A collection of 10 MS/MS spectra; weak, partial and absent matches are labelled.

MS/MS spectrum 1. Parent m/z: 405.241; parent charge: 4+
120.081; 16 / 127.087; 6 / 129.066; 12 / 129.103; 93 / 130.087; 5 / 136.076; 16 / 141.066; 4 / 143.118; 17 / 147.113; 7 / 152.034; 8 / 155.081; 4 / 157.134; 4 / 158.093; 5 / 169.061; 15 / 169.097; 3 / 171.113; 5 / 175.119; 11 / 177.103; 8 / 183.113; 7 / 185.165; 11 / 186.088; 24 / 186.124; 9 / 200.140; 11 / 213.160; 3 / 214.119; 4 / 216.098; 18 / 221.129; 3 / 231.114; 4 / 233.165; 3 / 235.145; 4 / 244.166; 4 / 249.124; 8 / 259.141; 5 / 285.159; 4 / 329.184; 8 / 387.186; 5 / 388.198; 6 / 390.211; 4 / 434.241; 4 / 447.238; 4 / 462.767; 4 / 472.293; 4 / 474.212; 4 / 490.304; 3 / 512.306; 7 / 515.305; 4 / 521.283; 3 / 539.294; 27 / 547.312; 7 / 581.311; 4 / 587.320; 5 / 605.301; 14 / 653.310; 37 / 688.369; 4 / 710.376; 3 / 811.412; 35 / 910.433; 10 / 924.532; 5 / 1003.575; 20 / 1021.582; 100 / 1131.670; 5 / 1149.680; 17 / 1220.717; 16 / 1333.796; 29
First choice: GQVLAKPGSIKPH[Carbamidomethyl]TK
Reliability: more likely than not
Neutral mass: 1616.935 Da
Annotated peaks:
- 129.103: y1-H2O
- 130.087: y1-NH3
- 147.113: y1
- 158.093: a2
- 169.061: b2-NH3
- 186.088: b2
- 285.159: b3
- 462.767: y8++
- 521.283: y4-H2O
- 539.294: y4
- 924.532: y8
- 1003.575: y9-H2O
- 1021.582: y9
- 1131.670: y10-H2O
- 1149.680: y10
- 1220.717: y11
- 1333.796: y12

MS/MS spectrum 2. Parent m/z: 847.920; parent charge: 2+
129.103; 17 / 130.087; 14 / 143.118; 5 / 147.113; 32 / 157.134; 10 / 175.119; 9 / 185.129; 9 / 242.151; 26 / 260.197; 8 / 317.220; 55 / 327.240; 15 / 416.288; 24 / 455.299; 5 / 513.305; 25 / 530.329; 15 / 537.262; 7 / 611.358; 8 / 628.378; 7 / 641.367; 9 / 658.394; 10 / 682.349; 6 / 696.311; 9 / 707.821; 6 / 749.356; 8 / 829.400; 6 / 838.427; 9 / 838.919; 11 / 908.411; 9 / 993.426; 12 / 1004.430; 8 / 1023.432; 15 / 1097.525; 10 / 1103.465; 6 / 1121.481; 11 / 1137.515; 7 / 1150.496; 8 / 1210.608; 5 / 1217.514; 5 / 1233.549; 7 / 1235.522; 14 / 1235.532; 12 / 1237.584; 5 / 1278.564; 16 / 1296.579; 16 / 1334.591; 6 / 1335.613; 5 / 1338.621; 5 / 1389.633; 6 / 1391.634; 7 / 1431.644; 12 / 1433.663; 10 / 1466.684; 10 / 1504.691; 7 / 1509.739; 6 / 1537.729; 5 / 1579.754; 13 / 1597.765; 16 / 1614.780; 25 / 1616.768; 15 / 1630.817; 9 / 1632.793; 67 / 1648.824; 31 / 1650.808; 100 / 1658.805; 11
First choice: LAGLTAQNEDQNVGIK with an aluminium ion in place of three protons (+23.958 Da) (unlocalised)
Reliability: highly likely
Neutral mass: 1693.825 Da
Annotated peaks:
- 129.103: y1-H2O
- 130.087: y1-NH3
- 147.113: y1
- 157.134: a2
- 185.129: b2
- 242.151: b3
- 260.197: y2
- 317.220: y3
- 416.288: y4
- 513.305: y5-NH3
- 530.329: y5
- 641.367: y6-NH3
- 658.394: y6
- 838.919: parent-H2O++
- 908.411: y8-H2O
- 1023.432: y9-NH3

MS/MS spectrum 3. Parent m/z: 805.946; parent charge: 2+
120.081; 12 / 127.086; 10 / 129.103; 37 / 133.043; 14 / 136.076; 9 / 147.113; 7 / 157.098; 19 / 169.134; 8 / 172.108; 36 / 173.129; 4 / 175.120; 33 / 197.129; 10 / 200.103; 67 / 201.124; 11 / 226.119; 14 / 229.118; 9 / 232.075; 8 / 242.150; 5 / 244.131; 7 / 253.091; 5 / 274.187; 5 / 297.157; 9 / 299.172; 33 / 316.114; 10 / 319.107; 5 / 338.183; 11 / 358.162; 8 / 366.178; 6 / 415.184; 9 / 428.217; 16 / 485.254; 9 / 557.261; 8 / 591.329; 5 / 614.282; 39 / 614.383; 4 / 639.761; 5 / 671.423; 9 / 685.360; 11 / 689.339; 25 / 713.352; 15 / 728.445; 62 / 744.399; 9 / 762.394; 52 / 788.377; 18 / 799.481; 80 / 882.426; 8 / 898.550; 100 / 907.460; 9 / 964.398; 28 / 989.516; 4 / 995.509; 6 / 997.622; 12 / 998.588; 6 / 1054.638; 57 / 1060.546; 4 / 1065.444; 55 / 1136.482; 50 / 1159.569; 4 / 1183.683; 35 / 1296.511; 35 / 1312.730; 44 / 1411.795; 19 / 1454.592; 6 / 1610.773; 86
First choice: [Carbamidomethyl]-AAVEEGVVAGGGVALVR
Reliability: more likely than not
Neutral mass: 1609.877 Da
Annotated peaks:
- 129.103: internal-GV-CO
- 157.098: internal-GV
- 172.108: a2
- 175.120: y1
- 200.103: b2
- 201.124: internal-VE-CO
- 229.118: internal-VE
- 274.187: y2
- 299.172: b3
- 316.114: internal-EEG
- 358.162: internal-VEE
- 415.184: internal-VEEG
- 428.217: b4
- 557.261: b5
- 614.282: b6
- 671.423: y7
- 713.352: b7
- 728.445: y8
- 799.481: y9
- 898.550: y10
- 997.622: y11
- 1054.638: y12
- 1183.683: y13
- 1312.730: y14
- 1411.795: y15

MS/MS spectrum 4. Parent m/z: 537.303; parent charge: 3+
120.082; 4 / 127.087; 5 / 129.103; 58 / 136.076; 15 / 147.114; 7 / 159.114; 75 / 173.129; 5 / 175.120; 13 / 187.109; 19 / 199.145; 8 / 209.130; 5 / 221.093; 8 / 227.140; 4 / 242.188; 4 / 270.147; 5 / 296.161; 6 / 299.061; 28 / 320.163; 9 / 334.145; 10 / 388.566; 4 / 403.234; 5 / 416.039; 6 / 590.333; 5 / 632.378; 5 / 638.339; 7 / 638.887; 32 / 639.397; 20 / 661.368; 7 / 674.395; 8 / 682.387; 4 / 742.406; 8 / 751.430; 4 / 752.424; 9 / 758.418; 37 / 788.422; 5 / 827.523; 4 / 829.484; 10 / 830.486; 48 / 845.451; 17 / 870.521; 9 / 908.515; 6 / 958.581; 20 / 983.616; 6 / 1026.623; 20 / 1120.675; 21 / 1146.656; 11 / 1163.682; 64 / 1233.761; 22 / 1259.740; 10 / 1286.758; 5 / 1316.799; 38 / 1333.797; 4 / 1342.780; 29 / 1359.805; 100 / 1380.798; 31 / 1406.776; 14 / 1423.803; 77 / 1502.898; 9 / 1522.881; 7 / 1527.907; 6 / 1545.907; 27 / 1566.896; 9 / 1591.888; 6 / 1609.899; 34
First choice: unidentified
Neutral mass: 1608.887 Da

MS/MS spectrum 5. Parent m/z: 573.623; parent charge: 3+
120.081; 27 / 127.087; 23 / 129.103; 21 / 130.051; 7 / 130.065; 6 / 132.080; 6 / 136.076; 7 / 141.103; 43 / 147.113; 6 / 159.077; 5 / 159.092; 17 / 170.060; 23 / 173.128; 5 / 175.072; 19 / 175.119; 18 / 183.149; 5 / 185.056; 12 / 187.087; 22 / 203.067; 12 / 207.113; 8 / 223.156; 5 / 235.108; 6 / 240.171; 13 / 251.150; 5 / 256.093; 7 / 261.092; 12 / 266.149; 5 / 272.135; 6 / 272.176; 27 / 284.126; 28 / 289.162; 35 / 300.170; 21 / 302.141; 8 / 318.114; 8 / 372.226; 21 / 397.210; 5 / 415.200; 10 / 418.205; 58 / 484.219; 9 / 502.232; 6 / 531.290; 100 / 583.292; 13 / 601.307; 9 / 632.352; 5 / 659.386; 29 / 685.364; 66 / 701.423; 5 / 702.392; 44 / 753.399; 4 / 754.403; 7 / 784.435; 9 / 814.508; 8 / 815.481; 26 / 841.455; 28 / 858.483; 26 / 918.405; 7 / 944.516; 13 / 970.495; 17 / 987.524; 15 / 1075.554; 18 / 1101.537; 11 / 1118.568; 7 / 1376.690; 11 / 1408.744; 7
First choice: LWDSVMEGVK[Carbamyl]LENR
Reliability: highly likely
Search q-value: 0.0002 | Neutral mass: 1717.847 Da
Annotated peaks:
- 159.092: imm. W
- 175.072: internal-DS-CO
- 175.119: y1
- 185.056: internal-DS-H2O
- 203.067: internal-DS
- 261.092: internal-ME
- 266.149: y4++
- 272.135: y2-NH3
- 272.176: a2
- 289.162: y2
- 300.170: b2
- 318.114: internal-MEG
- 415.200: b3
- 418.205: y3
- 484.219: b4-H2O
- 502.232: b4
- 531.290: y4
- 583.292: b5-H2O
- 685.364: y5-NH3
- 702.392: y5
- 784.435: y6-NH3
- 841.455: y7-NH3
- 858.483: y7
- 918.405: b8
- 970.495: y8-NH3
- 987.524: y8
- 1101.537: y9-NH3
- 1118.568: y9

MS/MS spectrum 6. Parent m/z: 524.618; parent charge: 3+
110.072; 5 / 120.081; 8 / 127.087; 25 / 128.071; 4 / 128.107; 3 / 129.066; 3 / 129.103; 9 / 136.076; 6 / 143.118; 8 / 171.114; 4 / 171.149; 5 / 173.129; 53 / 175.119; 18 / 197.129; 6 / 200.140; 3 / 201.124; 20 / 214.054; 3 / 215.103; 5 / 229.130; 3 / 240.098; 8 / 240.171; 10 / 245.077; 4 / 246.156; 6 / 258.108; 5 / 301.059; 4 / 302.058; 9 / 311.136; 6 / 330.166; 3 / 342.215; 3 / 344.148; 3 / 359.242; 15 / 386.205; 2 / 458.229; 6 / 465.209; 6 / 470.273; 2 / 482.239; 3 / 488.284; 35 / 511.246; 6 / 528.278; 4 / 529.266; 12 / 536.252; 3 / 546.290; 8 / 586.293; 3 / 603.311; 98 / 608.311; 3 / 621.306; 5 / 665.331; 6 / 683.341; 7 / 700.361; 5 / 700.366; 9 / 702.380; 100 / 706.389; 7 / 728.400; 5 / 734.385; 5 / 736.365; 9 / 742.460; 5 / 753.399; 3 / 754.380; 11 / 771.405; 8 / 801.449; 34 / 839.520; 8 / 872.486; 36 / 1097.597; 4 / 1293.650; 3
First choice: TVDQAK[Carbamidomethyl]AVVDELAR
Reliability: less likely
Lower-ranked matches: TVD[Carbamidomethyl]QAKAVVDELAR [less likely]; [Carbamidomethyl]-TVDQAKAVVDELAR [less likely]
The site of the modification is ambiguous.
Neutral mass: 1570.832 Da
Annotated peaks, assuming the first:
- 143.118: internal-AV-CO
- 171.114: internal-AV
- 173.129: a2
- 175.119: y1
- 201.124: b2
- 215.103: internal-VD
- 229.130: y2-NH3
- 245.077: internal-DE
- 246.156: y2
- 342.215: y3-NH3
- 344.148: internal-VDE
- 359.242: y3
- 386.205: b7++
- 470.273: y4-H2O
- 488.284: y4
- 603.311: y5
- 683.341: b6-NH3
- 700.361: b6
- 702.380: y6
- 753.399: b7-H2O
- 754.380: b7-NH3
- 771.405: b7
- 801.449: y7
- 872.486: y8

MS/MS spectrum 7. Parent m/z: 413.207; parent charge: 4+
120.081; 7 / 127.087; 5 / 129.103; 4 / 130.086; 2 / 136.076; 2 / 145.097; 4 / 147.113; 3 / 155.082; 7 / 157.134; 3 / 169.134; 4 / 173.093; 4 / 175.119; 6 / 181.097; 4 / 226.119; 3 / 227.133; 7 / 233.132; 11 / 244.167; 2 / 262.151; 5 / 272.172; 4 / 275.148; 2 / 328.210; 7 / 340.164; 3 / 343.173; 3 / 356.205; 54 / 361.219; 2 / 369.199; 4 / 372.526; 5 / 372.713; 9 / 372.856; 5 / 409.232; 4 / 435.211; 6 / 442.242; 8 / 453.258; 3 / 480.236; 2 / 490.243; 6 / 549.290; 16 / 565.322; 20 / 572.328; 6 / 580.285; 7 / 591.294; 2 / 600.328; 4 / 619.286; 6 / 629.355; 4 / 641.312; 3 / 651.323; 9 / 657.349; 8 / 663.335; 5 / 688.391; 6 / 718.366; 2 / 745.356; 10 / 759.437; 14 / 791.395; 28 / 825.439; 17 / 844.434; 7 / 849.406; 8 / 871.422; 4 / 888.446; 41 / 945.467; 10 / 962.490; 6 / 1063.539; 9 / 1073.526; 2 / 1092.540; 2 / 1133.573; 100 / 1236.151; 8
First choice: unidentified
Neutral mass: 1648.799 Da

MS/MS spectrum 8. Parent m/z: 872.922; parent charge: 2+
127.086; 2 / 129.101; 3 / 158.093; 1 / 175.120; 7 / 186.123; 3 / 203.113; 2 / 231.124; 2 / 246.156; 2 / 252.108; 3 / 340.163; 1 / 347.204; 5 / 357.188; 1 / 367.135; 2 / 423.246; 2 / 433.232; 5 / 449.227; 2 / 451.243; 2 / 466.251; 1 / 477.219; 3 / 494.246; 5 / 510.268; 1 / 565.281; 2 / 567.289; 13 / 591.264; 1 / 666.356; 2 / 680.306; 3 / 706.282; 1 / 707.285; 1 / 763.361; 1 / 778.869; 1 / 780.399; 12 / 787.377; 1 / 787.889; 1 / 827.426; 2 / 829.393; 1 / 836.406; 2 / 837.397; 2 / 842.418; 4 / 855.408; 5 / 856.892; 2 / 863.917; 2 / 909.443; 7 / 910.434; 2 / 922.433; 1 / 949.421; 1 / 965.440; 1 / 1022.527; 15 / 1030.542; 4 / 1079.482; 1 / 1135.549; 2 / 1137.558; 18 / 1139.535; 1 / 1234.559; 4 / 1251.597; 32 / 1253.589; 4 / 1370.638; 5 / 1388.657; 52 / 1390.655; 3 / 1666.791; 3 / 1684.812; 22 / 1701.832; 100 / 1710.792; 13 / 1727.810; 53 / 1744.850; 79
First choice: AGGK[Carbamyl]HNDLENVGYTAR
Reliability: more likely than not
Lower-ranked matches: [Carbamyl]-AGGKHNDLENVGYTAR [less likely]
The site of the modification is ambiguous.
Source protein: Alanine--tRNA ligase (alaS, A0A7H8UDQ4) | Neutral mass: 1743.829 Da
Annotated peaks, assuming the first:
- 158.093: a3
- 175.120: y1
- 246.156: y2
- 340.163: b4-NH3
- 347.204: y3
- 357.188: b4
- 367.135: internal-HND
- 466.251: a5
- 477.219: b5-NH3
- 494.246: b5
- 510.268: y4
- 567.289: y5
- 591.264: b6-NH3
- 666.356: y6
- 780.399: y7
- 836.406: b8
- 837.397: y15++
- 863.917: parent-H2O++
- 909.443: y8
- 965.440: b9
- 1022.527: y9
- 1079.482: b10
- 1137.558: y10
- 1234.559: y11-NH3
- 1251.597: y11
- 1370.638: y12-H2O
- 1388.657: y12

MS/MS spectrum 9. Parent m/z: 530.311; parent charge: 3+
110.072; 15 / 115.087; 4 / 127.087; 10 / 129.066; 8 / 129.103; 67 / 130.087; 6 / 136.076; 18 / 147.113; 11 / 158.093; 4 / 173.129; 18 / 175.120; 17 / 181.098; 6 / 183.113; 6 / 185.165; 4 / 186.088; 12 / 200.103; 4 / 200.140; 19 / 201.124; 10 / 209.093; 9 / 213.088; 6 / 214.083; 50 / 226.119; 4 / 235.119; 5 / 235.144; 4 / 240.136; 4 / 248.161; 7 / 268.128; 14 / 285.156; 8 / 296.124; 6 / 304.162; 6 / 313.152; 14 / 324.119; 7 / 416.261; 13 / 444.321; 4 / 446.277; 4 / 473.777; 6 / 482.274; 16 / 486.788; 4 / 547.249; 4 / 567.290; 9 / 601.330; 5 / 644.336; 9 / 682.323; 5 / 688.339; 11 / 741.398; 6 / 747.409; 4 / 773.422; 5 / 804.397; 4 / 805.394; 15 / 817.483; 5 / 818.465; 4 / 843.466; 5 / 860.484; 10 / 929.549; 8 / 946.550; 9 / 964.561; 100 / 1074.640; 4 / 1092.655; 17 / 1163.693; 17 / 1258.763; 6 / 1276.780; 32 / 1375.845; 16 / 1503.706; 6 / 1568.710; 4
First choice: [Formyl]-GQVLAKPGSIKPHTK
Reliability: more likely than not
Neutral mass: 1587.911 Da
Annotated peaks:
- 110.072: imm. H
- 129.103: y1-H2O
- 130.087: y1-NH3
- 147.113: y1
- 173.129: internal-SI-CO
- 183.113: internal-SI-H2O
- 186.088: a2
- 200.140: internal-AK
- 201.124: internal-SI
- 214.083: b2
- 235.119: internal-PH
- 248.161: y2
- 285.156: a3
- 296.124: b3-NH3
- 313.152: b3
- 473.777: y9-H2O++
- 482.274: y4
- 946.550: y9-H2O
- 964.561: y9
- 1074.640: y10-H2O
- 1092.655: y10
- 1163.693: y11
- 1258.763: y12-H2O
- 1276.780: y12
- 1375.845: y13

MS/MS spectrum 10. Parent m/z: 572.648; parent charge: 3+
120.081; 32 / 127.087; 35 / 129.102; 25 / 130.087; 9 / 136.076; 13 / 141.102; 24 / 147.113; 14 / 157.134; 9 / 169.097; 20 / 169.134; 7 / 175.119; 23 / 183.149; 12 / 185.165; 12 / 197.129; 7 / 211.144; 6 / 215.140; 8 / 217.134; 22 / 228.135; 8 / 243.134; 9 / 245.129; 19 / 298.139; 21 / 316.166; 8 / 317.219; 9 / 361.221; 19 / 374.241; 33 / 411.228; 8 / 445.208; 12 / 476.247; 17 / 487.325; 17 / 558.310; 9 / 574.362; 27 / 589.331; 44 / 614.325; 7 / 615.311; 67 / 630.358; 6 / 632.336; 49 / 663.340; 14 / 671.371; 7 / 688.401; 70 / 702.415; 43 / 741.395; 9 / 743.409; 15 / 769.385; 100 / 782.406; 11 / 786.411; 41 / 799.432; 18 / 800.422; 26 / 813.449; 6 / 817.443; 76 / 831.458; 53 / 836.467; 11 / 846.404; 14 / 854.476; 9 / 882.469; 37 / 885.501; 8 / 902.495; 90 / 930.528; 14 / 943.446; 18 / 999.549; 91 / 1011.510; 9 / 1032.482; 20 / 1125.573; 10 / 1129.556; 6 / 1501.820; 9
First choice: TRELDK[Carbamyl]LENSLGGIK
Reliability: highly likely
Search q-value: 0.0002 | Source protein: Small ribosomal subunit protein uS2 (rpsB, A0A176X538) | Neutral mass: 1714.922 Da
Annotated peaks:
- 129.102: y1-H2O
- 130.087: y1-NH3
- 147.113: y1
- 228.135: internal-LGG
- 317.219: y3
- 374.241: y4
- 487.325: y5
- 574.362: y6
- 615.311: b5
- 663.340: b11-NH3++
- 671.371: y7-NH3
- 688.401: y7
- 769.385: b6-NH3
- 786.411: b6
- 799.432: y8-H2O
- 800.422: y8-NH3
- 817.443: y8
- 882.469: b7-NH3
- 930.528: y9
- 1011.510: b8-NH3

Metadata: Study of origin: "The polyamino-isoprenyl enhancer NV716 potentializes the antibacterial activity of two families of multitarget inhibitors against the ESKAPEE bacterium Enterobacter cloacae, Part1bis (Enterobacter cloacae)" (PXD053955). Origin (species): Enterobacter cloacae. Protease used: trypsin. These spectra were measured on Q Exactive Plus. The software merged each recognised isotope cluster into one peak at charge 1.